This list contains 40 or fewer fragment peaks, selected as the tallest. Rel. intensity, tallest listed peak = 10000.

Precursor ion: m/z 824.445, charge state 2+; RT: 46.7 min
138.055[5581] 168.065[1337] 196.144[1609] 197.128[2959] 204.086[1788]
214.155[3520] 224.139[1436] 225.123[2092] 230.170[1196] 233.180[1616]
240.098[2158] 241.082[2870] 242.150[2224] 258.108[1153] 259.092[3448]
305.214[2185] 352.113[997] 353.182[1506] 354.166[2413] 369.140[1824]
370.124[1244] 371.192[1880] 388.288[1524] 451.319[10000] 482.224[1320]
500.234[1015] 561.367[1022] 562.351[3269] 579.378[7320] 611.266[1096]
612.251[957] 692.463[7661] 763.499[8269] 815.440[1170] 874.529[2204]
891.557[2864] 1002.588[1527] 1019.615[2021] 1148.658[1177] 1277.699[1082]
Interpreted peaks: a2 214.155, b2-H2O 224.139, b2-NH3 225.123, int EQ-H2O 240.098, int EE-H2O 241.082, b2 242.150, int EQ 258.108, int EE 259.092, intact tag 305.214, b3-H2O 353.182, b3-NH3 354.166, b3 371.192, y1 451.319, b4-H2O 482.224, b4 500.234, y2-H2O 561.367, y2-NH3 562.351, y2 579.378, b5-H2O 611.266, b5-NH3 612.251, y3 692.463, y4 763.499, precursor-H2O(2+) 815.440, y5-NH3 874.529, y5 891.557, y6-NH3 1002.588, y6 1019.615, y7 1148.658, y8 1277.699
Best match: QLEEEQQALQK[+304.2071]
Match probability: 99%
PTMs: a TMTpro tag on K11; Explained intensity: 79%; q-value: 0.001; Protein match: Tropomyosin beta chain (TPM2, P07951); Protein's organism: Homo sapiens; Order taken from the database: Q1-L2

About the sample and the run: Sample origin: Homo sapiens. The peptides come from proteins digested with trypsin. Mass spectrometer: Orbitrap Exploris 480. Fragmentation method: HCD.